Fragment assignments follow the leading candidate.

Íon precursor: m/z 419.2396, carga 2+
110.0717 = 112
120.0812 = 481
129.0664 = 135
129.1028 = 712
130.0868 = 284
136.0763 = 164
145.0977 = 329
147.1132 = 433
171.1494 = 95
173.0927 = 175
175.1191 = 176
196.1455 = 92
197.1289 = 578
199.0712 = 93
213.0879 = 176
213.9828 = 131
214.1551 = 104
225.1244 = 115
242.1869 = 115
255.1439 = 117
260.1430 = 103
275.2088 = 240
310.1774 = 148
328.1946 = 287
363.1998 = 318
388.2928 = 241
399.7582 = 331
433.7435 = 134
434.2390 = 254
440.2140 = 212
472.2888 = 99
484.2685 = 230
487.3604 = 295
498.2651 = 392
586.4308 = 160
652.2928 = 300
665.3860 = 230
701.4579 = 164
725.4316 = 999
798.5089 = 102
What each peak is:
y1 +K 147.1132
y2 +Y 310.1774
y5 +LEI 665.3860
b2 +TA 173.0927
y1-H2O 129.1028
y1-NH3 130.0868
a2 145.0977
immonium Y 136.0763
Peptide candidates:
* TALEIYK (90%)
Modifications: none
Elemental formula: C39H64N8O12
Error: +0.3 ppm
Matched intensity: 25%
Bond coverage: 3 of 6
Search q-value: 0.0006
Species: Danio rerio
Observed mass: 836.465 Da
Stretches of unproven order: T1-A2, L3-I5
Likely interfering peptide: QIESPDVVLKK/3 at m/z 419.25, with y2 275.2088, y3 388.2928, y4 487.3604, y5 586.4308, y6 701.4579, y7 798.5089

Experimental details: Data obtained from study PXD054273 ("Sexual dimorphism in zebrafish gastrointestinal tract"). Material from Danio rerio was analysed. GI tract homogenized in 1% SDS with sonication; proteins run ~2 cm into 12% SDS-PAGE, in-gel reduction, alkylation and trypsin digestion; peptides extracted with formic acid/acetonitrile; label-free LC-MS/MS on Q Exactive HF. Sample details: material: gastrointestinal tract. Peptides were generated by digestion with trypsin. How were the spectra acquired? On Q Exactive HF, using HCD.